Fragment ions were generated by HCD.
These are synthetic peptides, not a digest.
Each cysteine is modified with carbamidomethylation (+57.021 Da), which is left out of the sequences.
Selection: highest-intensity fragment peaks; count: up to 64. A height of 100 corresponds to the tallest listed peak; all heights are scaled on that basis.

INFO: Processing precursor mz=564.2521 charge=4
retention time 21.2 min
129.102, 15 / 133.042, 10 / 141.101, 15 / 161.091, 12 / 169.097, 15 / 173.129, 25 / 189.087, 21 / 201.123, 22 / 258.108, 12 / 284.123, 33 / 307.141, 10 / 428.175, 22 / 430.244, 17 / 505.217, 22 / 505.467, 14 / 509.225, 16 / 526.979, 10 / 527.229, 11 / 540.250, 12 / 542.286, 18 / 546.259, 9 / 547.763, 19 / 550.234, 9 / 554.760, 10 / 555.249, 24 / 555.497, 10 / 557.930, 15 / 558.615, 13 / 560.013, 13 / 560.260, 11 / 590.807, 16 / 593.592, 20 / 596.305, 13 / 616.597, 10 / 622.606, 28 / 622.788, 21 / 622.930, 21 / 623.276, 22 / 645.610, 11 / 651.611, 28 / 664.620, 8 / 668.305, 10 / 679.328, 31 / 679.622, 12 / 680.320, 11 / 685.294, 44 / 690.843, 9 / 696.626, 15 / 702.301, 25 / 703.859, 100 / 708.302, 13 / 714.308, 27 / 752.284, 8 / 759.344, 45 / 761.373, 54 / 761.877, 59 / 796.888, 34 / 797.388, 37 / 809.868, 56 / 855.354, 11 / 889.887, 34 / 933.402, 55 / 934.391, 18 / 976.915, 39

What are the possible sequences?
LSTSSCTCLNIHKSDNECK
Confidence: 99%
Alternatives: none close

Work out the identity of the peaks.
129.102 is y1-18, 133.042 is C(cam) immonium, 173.129 is a2, 201.123 is b2, 307.141 is y2, 509.225 is y8(2+), 540.250 is y13(3+), 550.234 is y4, 593.592 is y14(3+), 622.606 is y15(3+), 622.788 is y10(2+), 651.611 is y16(3+), 679.328 is y11(2+), 685.294 is y17(3+), 714.308 is y18(3+), 752.284 is y6, 759.344 is y12(2+), 809.868 is y13(2+), 889.887 is y14(2+), 933.402 is y15(2+), 976.915 is y16(2+)